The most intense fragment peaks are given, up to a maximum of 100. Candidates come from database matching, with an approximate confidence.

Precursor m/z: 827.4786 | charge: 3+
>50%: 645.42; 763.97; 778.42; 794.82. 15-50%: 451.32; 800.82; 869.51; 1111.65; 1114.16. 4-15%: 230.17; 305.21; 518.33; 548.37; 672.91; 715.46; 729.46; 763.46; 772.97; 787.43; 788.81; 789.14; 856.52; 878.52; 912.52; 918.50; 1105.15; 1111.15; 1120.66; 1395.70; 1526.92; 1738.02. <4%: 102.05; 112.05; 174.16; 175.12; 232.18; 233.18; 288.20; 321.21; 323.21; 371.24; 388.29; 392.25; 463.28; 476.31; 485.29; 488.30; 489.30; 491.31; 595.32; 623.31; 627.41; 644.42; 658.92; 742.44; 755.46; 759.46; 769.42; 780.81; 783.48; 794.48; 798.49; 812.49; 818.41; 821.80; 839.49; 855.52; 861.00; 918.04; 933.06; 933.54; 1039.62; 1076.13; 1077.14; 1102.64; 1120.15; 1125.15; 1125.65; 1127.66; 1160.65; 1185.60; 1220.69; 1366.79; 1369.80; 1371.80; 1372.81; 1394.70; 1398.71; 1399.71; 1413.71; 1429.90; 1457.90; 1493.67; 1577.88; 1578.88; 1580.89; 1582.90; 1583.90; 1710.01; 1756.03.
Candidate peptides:
1. [+304.2071]-GRPPAEK[+304.2071]LS[+79.9663]PNPPK[+304.2071] [very strong]
PTMs: a TMTpro tag on the N-terminus, a TMTpro tag on K7, phosphorylation on S9 and a TMTpro tag on K14
Formula: C90[13C]21H186N23[15N]6O31P
Monoisotopic mass: 2479.4134 Da
Matched intensity: 51%
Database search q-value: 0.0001
Observed mass: 2479.414 Da
Stretches of unproven order: G1-R2, P3-A5
Fragment matches:
precursor-H3PO4+++: 794.82
y3+: 645.42
b9-H3PO4++: 763.97
b11-H3PO4++: 869.51
y1+: 451.32
y5+: 856.52
y2+: 548.37
b2+: 518.33
b8++: 729.46
cleaved tag: 305.21
b11++: 918.50
b9-H3PO4+: 1526.92
b7++: 672.91
b11-H3PO4+: 1738.02
b6+: 912.52
y12-H3PO4++: 933.06
y3-H2O+: 627.41
y3++: 323.21
b12-H3PO4++: 918.04
b10-H3PO4++: 812.49
precursor-NH3+++: 821.80
y4+: 759.46
y5-NH3+: 839.49
y4-NH3+: 742.44
b5+: 783.48
b8+: 1457.90
b5++: 392.25
a8+: 1429.90
E immonium: 102.05

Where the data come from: Digestion was done with trypsin. The technique used to fragment the peptides was HCD.